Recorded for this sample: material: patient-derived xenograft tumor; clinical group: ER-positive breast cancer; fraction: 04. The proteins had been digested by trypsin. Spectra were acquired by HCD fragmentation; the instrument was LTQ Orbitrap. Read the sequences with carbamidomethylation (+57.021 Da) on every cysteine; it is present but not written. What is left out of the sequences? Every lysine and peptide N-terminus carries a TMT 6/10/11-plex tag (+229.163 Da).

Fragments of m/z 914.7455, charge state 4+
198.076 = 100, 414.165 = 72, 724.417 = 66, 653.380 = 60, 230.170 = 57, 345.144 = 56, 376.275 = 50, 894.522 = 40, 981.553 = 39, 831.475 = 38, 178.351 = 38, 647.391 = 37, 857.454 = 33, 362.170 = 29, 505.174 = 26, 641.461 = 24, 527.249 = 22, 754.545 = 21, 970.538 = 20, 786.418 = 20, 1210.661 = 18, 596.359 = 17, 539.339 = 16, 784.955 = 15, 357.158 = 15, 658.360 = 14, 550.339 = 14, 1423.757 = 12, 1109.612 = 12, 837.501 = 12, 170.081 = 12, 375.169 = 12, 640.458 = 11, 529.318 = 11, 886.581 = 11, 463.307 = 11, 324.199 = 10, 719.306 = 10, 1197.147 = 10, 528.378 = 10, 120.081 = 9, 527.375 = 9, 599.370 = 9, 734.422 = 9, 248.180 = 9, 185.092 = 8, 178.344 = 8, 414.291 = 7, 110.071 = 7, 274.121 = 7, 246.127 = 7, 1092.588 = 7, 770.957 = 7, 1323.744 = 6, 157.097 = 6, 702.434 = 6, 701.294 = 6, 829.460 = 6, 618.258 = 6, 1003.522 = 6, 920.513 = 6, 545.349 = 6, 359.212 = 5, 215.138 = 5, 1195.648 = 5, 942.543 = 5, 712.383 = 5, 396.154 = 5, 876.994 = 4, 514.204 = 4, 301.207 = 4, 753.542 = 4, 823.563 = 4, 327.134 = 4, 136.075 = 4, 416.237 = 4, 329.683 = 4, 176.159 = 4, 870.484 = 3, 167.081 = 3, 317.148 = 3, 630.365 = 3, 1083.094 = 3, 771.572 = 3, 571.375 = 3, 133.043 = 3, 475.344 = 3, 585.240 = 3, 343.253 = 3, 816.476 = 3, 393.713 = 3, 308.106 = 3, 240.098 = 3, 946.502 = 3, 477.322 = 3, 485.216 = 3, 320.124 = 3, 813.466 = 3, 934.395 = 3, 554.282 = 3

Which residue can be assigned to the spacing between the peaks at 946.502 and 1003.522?
That is a gap of 57.020, so it matches glycine (G) (residue mass 57.021).

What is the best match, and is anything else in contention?
EGLEQALPSGKPSSPVELDLFGDPSPSSK
Confidence in the match: confident, 99%
Lower-ranked matches: none

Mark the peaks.
y1 376.275
y2 463.307
y3 550.339
y4 647.391
y4++ 324.199
y5 734.422
y6 831.475
y7 946.502
y8 1003.522
b1 359.212
b2 416.237
b3 529.318
b4 658.360
b5 786.418
b6 857.454
b7 970.538
b11++ 784.955
b13++ 876.994
b14++ 920.513
b17++ 1083.094
b19++ 1197.147
y4-NH3 630.365
y6-H2O 813.466
a6 829.460
a7 942.543
internal-FGD 320.124
internal-PVELD 554.282
internal-PSGK 599.370
imm F 120.081
cleaved tag 230.170